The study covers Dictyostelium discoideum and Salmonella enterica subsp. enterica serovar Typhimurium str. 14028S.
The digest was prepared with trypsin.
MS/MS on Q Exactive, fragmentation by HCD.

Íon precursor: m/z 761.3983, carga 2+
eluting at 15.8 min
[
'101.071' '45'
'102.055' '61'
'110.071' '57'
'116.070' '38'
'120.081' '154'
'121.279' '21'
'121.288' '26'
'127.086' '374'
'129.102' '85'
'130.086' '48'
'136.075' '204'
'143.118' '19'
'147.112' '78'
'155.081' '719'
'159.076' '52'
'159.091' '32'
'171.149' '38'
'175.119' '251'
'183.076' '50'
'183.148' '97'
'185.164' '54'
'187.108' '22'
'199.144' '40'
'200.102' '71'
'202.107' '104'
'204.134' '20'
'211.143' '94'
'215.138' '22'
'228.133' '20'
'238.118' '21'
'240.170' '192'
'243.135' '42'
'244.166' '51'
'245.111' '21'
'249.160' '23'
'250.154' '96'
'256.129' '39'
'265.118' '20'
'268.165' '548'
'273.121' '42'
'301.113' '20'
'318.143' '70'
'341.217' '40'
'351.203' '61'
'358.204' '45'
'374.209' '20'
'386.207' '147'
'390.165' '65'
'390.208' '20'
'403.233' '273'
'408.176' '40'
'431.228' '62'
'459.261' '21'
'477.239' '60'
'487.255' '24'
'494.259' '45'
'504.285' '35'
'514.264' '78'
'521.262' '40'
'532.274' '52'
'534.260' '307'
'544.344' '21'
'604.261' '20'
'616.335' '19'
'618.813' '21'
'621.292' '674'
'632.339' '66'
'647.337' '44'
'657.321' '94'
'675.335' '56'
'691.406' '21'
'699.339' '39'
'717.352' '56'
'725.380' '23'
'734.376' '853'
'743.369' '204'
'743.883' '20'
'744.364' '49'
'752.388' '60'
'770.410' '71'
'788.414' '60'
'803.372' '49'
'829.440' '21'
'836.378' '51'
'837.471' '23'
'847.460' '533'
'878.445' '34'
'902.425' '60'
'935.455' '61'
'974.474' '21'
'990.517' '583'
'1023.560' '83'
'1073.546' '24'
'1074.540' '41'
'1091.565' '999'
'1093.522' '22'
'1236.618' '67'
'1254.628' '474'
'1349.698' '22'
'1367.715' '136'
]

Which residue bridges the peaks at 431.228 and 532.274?
Gap of 101.046 observed, consistent with residue mass 101.048 for threonine (T).

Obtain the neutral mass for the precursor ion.
1520.782 Da [(m/z − 1.00728) × 2].

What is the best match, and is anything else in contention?
GPLYTE(me)ILSGSQSR
Chance of being right: 90%

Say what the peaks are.
Imm-Q (101.071), a2 (127.086), Imm-Y (136.075), b2 (155.081), y1 (175.119), internal-PL-CO (183.148), internal-PL (211.143), a3 (240.170), internal-TE(me) (245.111), b3-H2O (250.154), internal-YT (265.118), b3 (268.165), internal-GSQ (273.121), internal-YTE(me)-H2O (390.165), y3 (390.208), a4 (403.233), internal-YTE(me) (408.176), b4 (431.228), y4 (477.239), b5-H2O (514.264), internal-LYTE(me) (521.262), b5 (532.274), y5 (534.260), y6-NH3 (604.261), y11-H2O²⁺ (618.813), y6 (621.292), a6 (647.337), b6-H2O (657.321), b6 (675.335), y7-NH3 (717.352), y7 (734.376), precursor-H2O²⁺ (752.388), b7-H2O (770.410), b7 (788.414), y8 (847.460), y9 (990.517), y10-H2O (1073.546), y10-NH3 (1074.540), y10 (1091.565), y11-H2O (1236.618), y11 (1254.628), y12-H2O (1349.698), y12 (1367.715)

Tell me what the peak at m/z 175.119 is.
The peak at m/z 175.119 is assigned to y1, which represents the last residue (R), charge 1+.

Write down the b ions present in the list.
b2, b3, b4, b5, b6 and b7.